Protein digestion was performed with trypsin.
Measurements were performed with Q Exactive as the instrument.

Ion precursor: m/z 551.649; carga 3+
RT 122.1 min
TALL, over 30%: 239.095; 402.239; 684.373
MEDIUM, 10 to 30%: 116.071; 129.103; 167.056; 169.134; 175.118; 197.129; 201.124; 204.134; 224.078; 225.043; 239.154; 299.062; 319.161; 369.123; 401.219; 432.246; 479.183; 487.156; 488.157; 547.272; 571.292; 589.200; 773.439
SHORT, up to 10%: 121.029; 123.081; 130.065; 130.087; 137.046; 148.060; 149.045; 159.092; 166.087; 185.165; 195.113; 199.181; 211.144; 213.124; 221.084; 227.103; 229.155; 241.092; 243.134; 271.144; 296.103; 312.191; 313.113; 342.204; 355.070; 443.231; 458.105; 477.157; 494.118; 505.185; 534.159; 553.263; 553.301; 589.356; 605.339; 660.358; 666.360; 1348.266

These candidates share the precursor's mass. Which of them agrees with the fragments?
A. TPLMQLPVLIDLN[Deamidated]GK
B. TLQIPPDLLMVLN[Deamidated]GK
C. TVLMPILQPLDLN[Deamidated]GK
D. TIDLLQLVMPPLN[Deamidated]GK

A

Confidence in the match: near certain
Labelled peaks:
- y2, 204.134
- y3, 319.161
- y4, 432.246
- y5, 547.272
- y6, 660.358
- y7, 773.439
- b3, 312.191
- b4, 443.231
- b5, 571.292
- b6, 684.373
- y1-H2O, 129.103
- y1-NH3, 130.087
- b6-H2O, 666.360